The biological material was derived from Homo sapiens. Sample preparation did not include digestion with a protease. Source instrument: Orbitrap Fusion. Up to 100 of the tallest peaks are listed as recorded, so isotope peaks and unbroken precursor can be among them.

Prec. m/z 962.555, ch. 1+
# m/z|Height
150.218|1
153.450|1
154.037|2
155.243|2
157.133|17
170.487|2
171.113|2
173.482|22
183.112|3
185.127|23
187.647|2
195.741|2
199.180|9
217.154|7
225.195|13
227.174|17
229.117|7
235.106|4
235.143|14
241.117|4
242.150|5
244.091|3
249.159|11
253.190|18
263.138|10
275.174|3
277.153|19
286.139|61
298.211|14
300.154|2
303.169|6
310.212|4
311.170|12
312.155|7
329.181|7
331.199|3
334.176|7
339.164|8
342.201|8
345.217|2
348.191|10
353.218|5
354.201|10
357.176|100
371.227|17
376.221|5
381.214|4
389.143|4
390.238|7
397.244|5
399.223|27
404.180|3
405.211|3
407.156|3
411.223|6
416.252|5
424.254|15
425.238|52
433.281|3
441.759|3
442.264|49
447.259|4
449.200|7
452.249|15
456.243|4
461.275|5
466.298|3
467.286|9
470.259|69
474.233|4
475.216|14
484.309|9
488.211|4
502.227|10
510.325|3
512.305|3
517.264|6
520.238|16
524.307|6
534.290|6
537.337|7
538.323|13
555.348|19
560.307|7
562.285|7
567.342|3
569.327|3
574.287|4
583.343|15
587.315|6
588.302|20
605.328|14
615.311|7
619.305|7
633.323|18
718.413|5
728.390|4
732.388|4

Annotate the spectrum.
217.154 y2+, 185.127 b2+, 242.150 b3+, 357.176 b4+, 470.259 b5+, 583.343 b6+, 339.164 b4-H2O+, 452.249 b5-H2O+, 728.390 b7-H2O+, 157.133 a2+, 329.181 a4+, 442.264 a5+, 555.348 a6+, 286.139 internal LGD, 342.201 internal DLI, 376.221 internal IYV, 390.238 internal LIY, 399.223 internal LGDL

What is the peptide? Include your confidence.
ALGDLIYVV
ID confidence: almost certain

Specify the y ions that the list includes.
y2.

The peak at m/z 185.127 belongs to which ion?
The peak at m/z 185.127 is the ion b2+, which here means the first 2 residues (AL), charge 1+.

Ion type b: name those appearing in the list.
b2, b3, b4, b5 and b6.